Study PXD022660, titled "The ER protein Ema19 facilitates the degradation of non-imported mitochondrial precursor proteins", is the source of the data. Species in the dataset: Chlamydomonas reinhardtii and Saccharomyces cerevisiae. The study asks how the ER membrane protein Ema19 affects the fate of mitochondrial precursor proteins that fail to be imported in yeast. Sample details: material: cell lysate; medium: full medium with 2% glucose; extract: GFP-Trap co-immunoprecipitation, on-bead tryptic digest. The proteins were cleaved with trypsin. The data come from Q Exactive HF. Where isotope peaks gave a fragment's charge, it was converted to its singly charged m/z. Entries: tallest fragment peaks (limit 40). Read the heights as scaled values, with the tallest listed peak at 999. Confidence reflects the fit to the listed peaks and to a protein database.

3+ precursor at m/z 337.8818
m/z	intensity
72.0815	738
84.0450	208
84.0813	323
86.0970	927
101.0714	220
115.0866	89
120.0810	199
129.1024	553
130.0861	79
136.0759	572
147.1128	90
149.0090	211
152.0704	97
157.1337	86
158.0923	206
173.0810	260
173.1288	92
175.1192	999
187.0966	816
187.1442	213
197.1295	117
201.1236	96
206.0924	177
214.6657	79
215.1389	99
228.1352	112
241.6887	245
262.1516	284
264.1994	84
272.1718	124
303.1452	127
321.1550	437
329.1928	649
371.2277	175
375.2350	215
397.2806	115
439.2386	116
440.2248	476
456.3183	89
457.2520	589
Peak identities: 72.0815 is Imm-V, 84.0450 is Imm-Q-NH3, 84.0813 is Imm-K-NH3, 86.0970 is Imm-L/I, 101.0714 is Imm-Q, 158.0923 is y1-NH3, 175.1192 is y1, 187.1442 is internal TL-CO, 197.1295 is internal TL-H2O, 215.1389 is internal TL, 228.1352 is internal VQ, 272.1718 is y2, 329.1928 is y3, 439.2386 is y4-H2O, 440.2248 is y4-NH3, 456.3183 is b4, 457.2520 is y4
Rank 1: LKTLVQGPR
Reliability: very high
Mods: none | Elemental formula: C45H82N14O12 | Calculated mass: 1010.6237 Da | Mass error: -0.1 ppm | Share of listed intensity explained: 55% | Bond coverage: 5 of 8 | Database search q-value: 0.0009